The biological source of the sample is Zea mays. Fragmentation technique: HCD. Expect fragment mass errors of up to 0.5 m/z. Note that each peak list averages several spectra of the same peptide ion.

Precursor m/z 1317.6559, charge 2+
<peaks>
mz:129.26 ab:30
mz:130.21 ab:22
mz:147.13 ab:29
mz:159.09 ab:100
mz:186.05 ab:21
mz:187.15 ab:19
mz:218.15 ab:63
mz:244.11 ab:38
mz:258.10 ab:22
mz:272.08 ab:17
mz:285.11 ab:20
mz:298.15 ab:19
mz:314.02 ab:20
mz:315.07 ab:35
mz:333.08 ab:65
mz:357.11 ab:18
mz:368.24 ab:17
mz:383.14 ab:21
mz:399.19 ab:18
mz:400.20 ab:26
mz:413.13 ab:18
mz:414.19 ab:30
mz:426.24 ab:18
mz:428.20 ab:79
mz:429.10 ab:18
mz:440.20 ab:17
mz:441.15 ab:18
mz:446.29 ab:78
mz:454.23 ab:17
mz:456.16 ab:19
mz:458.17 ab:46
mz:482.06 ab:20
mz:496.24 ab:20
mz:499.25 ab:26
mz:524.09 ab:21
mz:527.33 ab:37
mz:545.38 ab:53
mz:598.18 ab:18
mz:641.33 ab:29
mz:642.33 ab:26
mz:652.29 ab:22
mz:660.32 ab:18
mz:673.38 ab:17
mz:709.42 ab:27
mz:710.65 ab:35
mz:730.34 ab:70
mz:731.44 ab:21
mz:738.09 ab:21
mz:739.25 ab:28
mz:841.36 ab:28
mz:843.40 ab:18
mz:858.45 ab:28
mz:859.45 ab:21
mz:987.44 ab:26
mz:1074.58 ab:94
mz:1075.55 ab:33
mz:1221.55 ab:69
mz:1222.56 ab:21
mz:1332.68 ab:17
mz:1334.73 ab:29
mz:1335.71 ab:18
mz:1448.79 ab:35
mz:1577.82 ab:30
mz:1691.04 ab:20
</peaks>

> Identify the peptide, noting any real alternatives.
1) LAWGVDNSTLENLFSEQGQVLDAK	0.99

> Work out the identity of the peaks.
147.13  y1
218.15  y2
333.08  y3
446.29  y4
545.38  y5
673.38  y6
730.34  y7
858.45  y8
987.44  y9
1074.58  y10
1221.55  y11
1334.73  y12
1448.79  y13
1577.82  y14
428.20  b4
527.33  b5
642.33  b6
843.40  b8
739.25  b7-NH3
400.20  a4
499.25  a5
159.09  imm W
429.10  b4 13C
731.44  y7 13C
1075.55  y10 13C
1222.56  y11 13C
1335.71  y12 13C